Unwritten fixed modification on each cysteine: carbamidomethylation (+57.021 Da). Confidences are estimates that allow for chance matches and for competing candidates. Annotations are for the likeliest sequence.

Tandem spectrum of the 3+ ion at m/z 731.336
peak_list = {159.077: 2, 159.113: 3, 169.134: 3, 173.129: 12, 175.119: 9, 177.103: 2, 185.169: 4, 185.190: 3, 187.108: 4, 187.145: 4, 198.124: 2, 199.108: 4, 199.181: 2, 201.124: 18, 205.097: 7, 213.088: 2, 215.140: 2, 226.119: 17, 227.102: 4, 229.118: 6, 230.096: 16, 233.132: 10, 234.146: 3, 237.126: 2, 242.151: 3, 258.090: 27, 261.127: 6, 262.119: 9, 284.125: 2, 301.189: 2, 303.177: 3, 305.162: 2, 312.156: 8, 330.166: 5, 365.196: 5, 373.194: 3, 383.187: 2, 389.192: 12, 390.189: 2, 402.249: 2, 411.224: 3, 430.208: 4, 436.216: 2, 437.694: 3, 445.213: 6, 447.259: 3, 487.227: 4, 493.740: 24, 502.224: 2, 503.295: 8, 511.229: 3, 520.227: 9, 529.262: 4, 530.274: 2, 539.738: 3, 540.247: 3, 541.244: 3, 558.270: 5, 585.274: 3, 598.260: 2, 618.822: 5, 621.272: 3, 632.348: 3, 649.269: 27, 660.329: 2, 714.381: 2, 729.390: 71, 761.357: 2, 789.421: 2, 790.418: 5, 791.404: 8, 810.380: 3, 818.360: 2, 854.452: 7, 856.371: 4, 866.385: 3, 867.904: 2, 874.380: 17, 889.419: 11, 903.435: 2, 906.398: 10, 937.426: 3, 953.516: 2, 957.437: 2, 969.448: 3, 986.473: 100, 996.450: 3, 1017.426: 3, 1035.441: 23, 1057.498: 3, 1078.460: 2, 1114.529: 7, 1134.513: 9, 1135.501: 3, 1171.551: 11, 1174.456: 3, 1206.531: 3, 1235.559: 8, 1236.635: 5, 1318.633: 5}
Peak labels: 173.129 [int. TV-CO], 175.119 [y1], 177.103 [int. FG-CO], 198.124 [int. PQ-CO], 199.108 [int. EP-CO], 201.124 [int. TV], 205.097 [int. FG], 226.119 [int. PQ], 227.102 [int. EP], 230.096 [int. PC-CO], 233.132 [a2], 242.151 [int. IQ], 258.090 [int. PC], 261.127 [b2], 262.119 [int. FGG], 303.177 [y2], 312.156 [int. ETV-H2O], 330.166 [int. ETV], 365.196 [y6 2+], 373.194 [int. IQM], 389.192 [b3], 402.249 [y3], 430.208 [int. PQFG], 436.216 [y7-H2O 2+], 445.213 [y7 2+], 487.227 [int. PQFGG], 493.740 [y8 2+], 502.224 [b4-H2O], 503.295 [y4], 520.227 [b4], 529.262 [y9 2+], 558.270 [int. PQFGGA], 585.274 [b5-CH4SO], 621.272 [a5], 649.269 [b5], 729.390 [y6], 810.380 [b7-CH4SO], 856.371 [b7-H2O], 874.380 [b7], 889.419 [y7], 957.437 [y17-H2O 2+], 969.448 [y8-NH3], 986.473 [y8], 1057.498 [y9], 1078.460 [b9], 1114.529 [y10], 1135.501 [b10], 1171.551 [y11], 1206.531 [b11], 1318.633 [y12]
Best candidate: M(+15.99)IQMEPQFGGAPCPETVQR
Posterior probability: 0.98
Theoretical neutral mass: 2190.9860 Da
Taxon: Homo sapiens
Observed mass: 2190.986 Da
Residues the ladder does not order: M1-I2, P6-Q7, P14-E15

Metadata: The sample originates from Homo sapiens. Experimental condition: material: high-grade serous ovarian tumour tissue; clinical group: high-grade serous ovarian cancer. The proteins had been digested by trypsin. The data were collected using HCD fragmentation.